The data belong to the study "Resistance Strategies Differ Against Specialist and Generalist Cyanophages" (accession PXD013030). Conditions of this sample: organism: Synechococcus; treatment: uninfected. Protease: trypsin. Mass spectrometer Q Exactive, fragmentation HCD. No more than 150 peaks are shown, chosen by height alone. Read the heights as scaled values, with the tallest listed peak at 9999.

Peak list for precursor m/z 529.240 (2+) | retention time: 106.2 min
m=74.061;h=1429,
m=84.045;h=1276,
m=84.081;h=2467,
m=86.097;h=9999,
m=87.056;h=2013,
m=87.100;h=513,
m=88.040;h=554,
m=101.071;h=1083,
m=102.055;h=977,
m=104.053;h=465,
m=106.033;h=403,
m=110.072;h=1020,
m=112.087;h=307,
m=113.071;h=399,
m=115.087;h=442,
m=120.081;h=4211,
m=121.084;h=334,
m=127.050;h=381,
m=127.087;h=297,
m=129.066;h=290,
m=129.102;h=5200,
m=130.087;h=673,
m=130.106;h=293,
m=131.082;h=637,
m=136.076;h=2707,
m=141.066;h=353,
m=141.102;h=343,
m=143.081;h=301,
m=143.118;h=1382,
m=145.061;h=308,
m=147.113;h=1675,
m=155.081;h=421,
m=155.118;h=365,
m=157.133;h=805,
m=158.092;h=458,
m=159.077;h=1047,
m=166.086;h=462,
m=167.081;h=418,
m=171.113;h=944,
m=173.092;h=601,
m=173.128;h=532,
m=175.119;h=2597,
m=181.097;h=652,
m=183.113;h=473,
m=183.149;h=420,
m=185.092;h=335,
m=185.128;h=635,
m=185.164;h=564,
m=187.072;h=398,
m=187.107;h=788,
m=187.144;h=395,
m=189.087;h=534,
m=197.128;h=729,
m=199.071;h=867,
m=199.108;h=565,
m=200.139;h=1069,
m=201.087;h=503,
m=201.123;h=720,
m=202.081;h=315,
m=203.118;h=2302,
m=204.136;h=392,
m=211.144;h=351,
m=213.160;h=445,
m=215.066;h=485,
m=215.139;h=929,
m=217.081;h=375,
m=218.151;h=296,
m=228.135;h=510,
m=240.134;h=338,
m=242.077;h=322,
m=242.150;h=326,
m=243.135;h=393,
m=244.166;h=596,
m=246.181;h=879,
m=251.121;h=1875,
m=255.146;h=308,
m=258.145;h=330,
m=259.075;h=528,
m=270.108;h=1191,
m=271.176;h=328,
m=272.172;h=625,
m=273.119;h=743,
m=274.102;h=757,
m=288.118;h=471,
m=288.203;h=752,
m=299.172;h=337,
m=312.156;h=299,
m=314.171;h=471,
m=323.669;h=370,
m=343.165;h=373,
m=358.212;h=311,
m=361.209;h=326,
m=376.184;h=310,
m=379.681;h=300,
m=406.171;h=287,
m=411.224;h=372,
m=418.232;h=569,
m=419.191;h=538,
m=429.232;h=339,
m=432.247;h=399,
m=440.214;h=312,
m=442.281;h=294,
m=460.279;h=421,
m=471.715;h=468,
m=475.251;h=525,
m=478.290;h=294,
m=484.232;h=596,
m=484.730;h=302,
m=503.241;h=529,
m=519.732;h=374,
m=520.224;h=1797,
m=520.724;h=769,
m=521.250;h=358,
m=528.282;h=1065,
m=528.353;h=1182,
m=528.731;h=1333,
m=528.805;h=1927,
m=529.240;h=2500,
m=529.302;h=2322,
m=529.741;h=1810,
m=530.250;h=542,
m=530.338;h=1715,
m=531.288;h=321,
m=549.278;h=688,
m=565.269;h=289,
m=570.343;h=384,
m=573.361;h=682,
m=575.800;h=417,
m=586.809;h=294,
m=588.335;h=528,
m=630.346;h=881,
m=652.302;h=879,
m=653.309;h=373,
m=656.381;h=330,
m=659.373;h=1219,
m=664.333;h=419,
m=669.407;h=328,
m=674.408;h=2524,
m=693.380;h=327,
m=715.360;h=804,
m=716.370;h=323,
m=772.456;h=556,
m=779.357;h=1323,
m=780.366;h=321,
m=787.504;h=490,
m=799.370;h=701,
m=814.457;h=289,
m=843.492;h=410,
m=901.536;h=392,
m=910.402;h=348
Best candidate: FMDALM[+15.9949]DAK
Chance of being right: 98%
Mods: oxidation on M6 | Molecular formula: C45H72N10O15S2 | Calculated mass: 1056.4620 Da | Backbone bonds with an ion: 5 of 8 | Neutral mass: 1056.465 Da | Residues the ladder does not order: A4-D7
Assigned peaks: {"84.08": "Imm-K-NH3", "86.10": "Imm-L/I", "87.10": "Imm-L/I iso1", "88.04": "Imm-D", "104.05": "Imm-M", "120.08": "Imm-F", "121.08": "Imm-F iso1", "129.10": "y1-H2O", "130.09": "y1-NH3", "130.11": "y1-H2O iso1", "147.11": "y1", "200.14": "y2-H2O", "201.12": "y2-NH3", "218.15": "y2", "251.12": "a2", "323.67": "y6-H2O++", "520.22": "p-H2O++", "520.72": "p-H2O++ iso1", "529.24": "p++", "529.30": "y5-CH4SO", "529.74": "p++ iso1", "664.33": "y6", "715.36": "y7-CH4SO", "716.37": "y7-CH4SO iso1", "779.36": "y7", "780.37": "y7 iso1", "910.40": "y8"}